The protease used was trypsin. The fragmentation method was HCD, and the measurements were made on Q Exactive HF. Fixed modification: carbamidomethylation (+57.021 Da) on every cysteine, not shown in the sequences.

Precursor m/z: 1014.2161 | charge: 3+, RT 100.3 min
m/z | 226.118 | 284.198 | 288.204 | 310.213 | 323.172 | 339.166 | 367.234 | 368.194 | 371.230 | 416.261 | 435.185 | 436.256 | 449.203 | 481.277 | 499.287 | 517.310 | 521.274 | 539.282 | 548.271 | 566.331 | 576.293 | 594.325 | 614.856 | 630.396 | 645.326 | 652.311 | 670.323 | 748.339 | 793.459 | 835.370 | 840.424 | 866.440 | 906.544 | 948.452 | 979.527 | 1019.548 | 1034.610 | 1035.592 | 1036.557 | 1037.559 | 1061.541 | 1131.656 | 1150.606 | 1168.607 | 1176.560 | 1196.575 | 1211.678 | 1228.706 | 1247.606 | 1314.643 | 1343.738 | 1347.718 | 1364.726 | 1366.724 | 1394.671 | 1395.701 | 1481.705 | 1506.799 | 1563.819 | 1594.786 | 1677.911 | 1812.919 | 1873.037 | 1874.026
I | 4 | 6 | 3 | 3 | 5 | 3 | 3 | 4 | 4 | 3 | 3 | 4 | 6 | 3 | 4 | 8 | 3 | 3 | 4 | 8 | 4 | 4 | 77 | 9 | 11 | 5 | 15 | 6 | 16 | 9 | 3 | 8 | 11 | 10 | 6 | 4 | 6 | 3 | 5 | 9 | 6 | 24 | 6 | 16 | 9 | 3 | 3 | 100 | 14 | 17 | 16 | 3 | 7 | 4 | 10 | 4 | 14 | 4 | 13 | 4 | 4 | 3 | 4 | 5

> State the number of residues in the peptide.
28 residues in total.

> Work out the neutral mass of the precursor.
3039.626 Da, the result of (m/z minus 1.00728) times 3.

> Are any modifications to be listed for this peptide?
No, none.

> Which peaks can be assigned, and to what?
y2 288.204
y3 416.261
y4 517.310
y5 630.396
y6 793.459
y7 906.544
y8 1034.610
y9 1131.656
y9^2+ 566.331
y10 1228.706
y10^2+ 614.856
y11 1343.738
y12 1506.799
y13 1563.819
y16 1873.037
b3 284.198
b4 371.230
b5 499.287
b11 1037.559
b12 1168.607
b14 1364.726
b18 1812.919
y10-17 1211.678
b5-18 481.277
b11-18 1019.548
internal QP 226.118
internal PVL 310.213
internal PPQ 323.172
internal PGPS 339.166
internal PVLG 367.234
internal PPQL 436.256
internal LGYD 449.203
internal PGPSSL 539.282
internal PVLGYD 645.326
y16 isotope 1874.026

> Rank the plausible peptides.
GLLSQPGPSSLMPVLGYDPPQLYLTQLR
Certainty: 99%
Not ruled out: nothing close